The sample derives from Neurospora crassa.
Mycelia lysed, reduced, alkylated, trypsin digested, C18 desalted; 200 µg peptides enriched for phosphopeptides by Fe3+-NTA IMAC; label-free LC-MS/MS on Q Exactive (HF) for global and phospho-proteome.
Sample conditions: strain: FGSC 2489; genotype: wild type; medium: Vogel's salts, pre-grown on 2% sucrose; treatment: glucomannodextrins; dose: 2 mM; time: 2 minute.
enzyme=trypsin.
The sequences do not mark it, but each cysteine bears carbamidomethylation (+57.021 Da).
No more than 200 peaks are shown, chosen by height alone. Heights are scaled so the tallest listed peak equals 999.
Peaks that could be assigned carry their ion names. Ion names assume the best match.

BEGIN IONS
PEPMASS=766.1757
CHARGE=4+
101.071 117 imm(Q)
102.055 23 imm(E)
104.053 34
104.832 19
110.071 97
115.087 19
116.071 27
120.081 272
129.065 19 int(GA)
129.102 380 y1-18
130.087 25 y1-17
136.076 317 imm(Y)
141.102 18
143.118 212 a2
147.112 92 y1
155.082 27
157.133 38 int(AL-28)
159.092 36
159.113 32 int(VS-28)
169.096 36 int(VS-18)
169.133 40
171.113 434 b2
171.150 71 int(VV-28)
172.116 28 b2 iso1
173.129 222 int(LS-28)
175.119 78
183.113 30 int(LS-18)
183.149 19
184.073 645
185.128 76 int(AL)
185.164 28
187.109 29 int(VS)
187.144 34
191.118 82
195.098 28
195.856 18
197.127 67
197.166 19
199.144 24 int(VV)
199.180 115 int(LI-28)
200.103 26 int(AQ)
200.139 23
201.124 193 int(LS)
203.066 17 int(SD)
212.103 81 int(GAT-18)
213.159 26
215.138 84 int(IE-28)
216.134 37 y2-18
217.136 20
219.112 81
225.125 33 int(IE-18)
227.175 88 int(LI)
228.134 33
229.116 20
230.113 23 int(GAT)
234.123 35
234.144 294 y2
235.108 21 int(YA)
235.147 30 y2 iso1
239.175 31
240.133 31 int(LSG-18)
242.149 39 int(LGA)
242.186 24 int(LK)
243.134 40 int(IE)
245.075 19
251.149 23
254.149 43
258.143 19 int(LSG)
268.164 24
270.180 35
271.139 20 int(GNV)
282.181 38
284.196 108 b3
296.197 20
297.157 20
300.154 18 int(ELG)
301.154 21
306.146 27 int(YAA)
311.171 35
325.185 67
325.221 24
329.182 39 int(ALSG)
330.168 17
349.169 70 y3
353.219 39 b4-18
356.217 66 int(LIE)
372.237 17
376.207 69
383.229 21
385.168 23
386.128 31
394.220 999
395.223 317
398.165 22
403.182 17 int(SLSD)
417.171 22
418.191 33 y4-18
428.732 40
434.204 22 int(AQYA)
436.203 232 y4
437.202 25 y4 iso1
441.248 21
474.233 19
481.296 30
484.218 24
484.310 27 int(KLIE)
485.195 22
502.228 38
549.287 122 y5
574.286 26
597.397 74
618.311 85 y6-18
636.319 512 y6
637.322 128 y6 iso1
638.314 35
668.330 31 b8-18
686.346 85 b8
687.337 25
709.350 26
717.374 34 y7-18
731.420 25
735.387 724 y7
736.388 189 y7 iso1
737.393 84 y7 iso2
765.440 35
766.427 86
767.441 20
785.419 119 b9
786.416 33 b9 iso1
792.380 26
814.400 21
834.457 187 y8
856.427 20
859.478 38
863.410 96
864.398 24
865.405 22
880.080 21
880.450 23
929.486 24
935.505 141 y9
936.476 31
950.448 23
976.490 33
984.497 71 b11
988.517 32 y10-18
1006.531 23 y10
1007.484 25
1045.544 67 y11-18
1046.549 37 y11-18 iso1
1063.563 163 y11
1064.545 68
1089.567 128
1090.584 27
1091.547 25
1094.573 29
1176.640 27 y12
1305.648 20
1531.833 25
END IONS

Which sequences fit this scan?
VALSGSGNVAQYAALKLIELGATVVSLSDSK
Posterior probability: 99%

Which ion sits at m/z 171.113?
Ion b2 is the peak at m/z 171.113: the first 2 residues (VA), charge 1+.